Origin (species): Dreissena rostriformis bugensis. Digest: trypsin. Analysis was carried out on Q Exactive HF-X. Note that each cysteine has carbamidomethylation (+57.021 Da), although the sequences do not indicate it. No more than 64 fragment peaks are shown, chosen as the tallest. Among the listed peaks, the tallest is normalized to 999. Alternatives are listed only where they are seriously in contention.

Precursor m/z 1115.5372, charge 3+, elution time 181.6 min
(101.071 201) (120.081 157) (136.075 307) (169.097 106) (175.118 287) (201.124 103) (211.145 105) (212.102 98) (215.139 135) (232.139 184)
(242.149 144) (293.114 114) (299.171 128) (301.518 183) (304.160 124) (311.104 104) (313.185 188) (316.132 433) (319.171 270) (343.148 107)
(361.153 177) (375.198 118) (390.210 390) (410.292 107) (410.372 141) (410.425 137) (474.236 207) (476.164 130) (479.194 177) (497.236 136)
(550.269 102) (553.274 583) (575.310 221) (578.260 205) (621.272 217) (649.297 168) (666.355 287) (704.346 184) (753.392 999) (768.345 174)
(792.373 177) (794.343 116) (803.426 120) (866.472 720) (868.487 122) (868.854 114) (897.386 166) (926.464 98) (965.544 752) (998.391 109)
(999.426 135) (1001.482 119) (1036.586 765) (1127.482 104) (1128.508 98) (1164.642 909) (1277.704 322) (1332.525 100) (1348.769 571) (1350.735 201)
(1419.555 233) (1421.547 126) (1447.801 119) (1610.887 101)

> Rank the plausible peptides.
1) MTQIM[Oxidation]FETFNCPAM[Oxidation]YVAIQAVLSLYASGR (0.99)

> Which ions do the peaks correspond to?
101.071	Imm-Q
120.081	Imm-F
136.075	Imm-Y
169.097	internal PA
175.118	y1
201.124	internal LS
232.139	y2
242.149	internal QI
299.171	internal QAV
311.104	internal M[Oxidation]Y
313.185	internal AIQ
316.132	internal PAM[Oxidation]
319.171	y3
343.148	b3-H2O
361.153	b3
390.210	y4
474.236	b4
476.164	internal CPAM[Oxidation]
479.194	internal PAM[Oxidation]Y
553.274	y5
578.260	internal PAM[Oxidation]YV
621.272	b5
649.297	internal PAM[Oxidation]YVA
666.355	y6
704.346	b6-CH4SO
753.392	y7
768.345	b6
866.472	y8
897.386	b7
965.544	y9
1036.586	y10
1127.482	b9-H2O
1164.642	y11
1277.704	y12
1348.769	y13
1419.555	b11
1447.801	y14
1610.887	y15

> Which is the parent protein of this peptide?
Actin (DPMN_090930, A0A9D4KZI6, Dreissena polymorpha), residues 120 to 148; number of other genes with the same peptide: 2.

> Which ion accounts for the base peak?
Identity of m/z 753.392: y7 - the last 7 residues (SLYASGR), charge 1+.

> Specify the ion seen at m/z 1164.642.
Identity of m/z 1164.642: y11 - the last 11 residues (QAVLSLYASGR), charge 1+.

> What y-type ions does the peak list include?
y1, y2, y3, y4, y5, y6, y7, y8, y9, y10, y11, y12, y13, y14 and y15.